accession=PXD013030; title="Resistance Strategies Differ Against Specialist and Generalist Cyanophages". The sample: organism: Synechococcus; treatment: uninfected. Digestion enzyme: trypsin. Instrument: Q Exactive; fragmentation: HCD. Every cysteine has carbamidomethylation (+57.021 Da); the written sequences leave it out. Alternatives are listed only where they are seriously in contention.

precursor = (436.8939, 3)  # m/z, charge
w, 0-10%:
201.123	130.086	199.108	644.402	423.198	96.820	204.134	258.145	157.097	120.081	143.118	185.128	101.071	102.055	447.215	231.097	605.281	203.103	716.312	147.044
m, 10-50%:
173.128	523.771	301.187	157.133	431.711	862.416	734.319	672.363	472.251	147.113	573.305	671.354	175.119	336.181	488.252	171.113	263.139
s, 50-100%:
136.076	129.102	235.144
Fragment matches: 147.113 y1, 605.281 y5, 734.319 y6, 862.416 y7, 431.711 y7++, 488.252 y8++, 523.771 y9++, 573.305 y10++, 263.139 b2, 129.102 y1-H2O, 130.086 y1-NH3, 258.145 y2-H2O, 716.312 y6-H2O, 423.198 y7-NH3++, 235.144 a2, 143.118 internal VA-CO, 157.133 internal AI-CO, 171.113 internal VA, 185.128 internal AI, 102.055 imm(E), 136.076 imm(Y)
Putative peptide: YVAIKEEEAQ[Deamidated]K 0.95
Modifications: deamidation on Q10
Calculated mass: 1307.6609 Da
Bonds covered: 7 of 10
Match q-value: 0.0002
Measured neutral mass: 1307.660 Da
Residues whose order the peaks leave open: E7-Q10